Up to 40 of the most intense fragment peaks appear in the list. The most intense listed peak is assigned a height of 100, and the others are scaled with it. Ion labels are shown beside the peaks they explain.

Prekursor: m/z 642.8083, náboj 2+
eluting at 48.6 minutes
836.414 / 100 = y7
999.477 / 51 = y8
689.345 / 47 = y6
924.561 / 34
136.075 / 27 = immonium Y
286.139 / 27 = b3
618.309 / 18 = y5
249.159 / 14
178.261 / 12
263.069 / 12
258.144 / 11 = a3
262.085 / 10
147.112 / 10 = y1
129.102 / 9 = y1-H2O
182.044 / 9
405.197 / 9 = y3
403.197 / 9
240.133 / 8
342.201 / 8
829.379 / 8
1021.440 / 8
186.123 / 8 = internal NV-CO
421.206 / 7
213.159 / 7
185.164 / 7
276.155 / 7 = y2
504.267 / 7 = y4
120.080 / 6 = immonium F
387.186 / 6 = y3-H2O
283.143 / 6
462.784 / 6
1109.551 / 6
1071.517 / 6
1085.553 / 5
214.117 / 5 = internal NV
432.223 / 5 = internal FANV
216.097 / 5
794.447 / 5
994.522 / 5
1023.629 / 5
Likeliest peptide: GDLYFANVEEK, probability 0.99
Modifications: none; Mass error: -1.0 ppm; Intensity explained: 64%; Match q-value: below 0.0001

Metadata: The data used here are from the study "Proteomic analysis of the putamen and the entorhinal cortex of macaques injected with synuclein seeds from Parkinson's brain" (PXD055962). Conditions of this sample: organism: Papio (baboon). Digestion protease: trypsin. Spectra were acquired by HCD fragmentation; the instrument was Orbitrap Fusion Lumos.